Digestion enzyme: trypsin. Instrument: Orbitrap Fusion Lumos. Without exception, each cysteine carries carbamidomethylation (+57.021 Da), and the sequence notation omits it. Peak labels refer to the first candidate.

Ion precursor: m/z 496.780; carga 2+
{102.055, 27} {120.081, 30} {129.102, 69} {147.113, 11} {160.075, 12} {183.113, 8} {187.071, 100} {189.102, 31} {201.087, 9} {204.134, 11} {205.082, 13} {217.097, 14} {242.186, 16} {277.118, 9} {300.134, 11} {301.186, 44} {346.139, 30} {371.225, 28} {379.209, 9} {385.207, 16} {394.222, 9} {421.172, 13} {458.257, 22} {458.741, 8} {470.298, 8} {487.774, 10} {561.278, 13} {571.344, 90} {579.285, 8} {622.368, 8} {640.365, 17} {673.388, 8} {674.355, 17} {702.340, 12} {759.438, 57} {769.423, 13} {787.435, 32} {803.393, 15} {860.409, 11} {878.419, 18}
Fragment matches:
| m/z | ion |
|---|---|
| 147.113 | y(1) |
| 204.134 | y(2) |
| 301.186 | y(3) |
| 201.087 | b(2) |
| 579.285 | b(5) |
| 129.102 | y(1)-H2O |
| 561.278 | b(5)-H2O |
| 674.355 | b(6)-H2O |
| 102.055 | a(1) |
| 487.774 | precursor-H2O++ |
Possible identities: {"EALQHIPGK": "99%"}
Modifications: none; Calculated monoisotopic mass: 991.5451 Da; Cleavages seen: 5 of 8; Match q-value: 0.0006; Precursor neutral mass: 991.545 Da; Order not fixed by the main ion series: E1-A2, L3-H5